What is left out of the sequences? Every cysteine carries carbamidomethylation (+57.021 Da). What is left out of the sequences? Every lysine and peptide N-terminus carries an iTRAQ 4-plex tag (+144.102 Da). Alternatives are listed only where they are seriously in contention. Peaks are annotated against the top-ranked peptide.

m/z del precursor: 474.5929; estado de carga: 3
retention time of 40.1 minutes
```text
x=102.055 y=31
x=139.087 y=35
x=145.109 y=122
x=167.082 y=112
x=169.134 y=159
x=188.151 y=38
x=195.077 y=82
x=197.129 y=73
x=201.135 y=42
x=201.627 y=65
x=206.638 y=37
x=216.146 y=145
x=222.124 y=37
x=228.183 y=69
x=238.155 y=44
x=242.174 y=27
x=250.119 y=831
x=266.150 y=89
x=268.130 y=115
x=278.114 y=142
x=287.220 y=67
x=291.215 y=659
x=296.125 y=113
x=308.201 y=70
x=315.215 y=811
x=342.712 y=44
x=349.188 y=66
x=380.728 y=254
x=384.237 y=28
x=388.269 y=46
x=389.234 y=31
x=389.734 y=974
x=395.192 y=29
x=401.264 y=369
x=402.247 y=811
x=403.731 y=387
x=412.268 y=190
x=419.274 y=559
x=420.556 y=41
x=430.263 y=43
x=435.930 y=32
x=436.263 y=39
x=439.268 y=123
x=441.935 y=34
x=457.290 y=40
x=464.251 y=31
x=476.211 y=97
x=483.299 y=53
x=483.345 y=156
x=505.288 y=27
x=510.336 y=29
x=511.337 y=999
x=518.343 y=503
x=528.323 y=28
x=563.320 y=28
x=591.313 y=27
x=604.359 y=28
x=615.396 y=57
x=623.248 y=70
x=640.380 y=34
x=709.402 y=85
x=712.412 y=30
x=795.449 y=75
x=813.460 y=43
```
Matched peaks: 291.215: y1, 419.274: y2, 518.343: y3, 615.396: y4, 308.201: y4^2, 216.146: b1, 315.215: b2, 412.268: b3, 511.337: b4, 640.380: b5, 401.264: y2-H2O, 402.247: y2-NH3, 201.627: y2-NH3^2, 342.712: y5-H3PO4^2, 813.460: y6-H3PO4, 709.402: b6-H3PO4, 188.151: a1, 287.220: a2, 483.345: a4, 441.935: p-H3PO4^3, 169.134: int(VP-CO), 197.129: int(VP), 102.055: imm. E, 145.109: whole tag
Best match: AVPVES(+79.97)PVQK
Confidence: 99%
Mods: phosphorylation on S6
Formula: C55[13C]6H105N14[15N]2O20P
Monoisotopic mass: 1420.7571 Da
Error: -0.1 ppm
Matched intensity: 58%
From protein: Adenosine 3'-phospho 5'-phosphosulfate transporter 1 (SLC35B2, Q8TB61)
Protein's organism: Homo sapiens
Observed mass: 1420.757 Da
Residues the ladder does not order: none

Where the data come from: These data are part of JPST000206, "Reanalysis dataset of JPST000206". The sample analysed here came from Homo sapiens. Sample details: strain: HCT116; material: cells; extract: IMAC phosphopeptide enrichment; itraq mix: metastatic clone (116, 117) and non-metastatic parent clone (114, 115). The peptides result from digestion with trypsin. Run on LTQ Orbitrap Velos.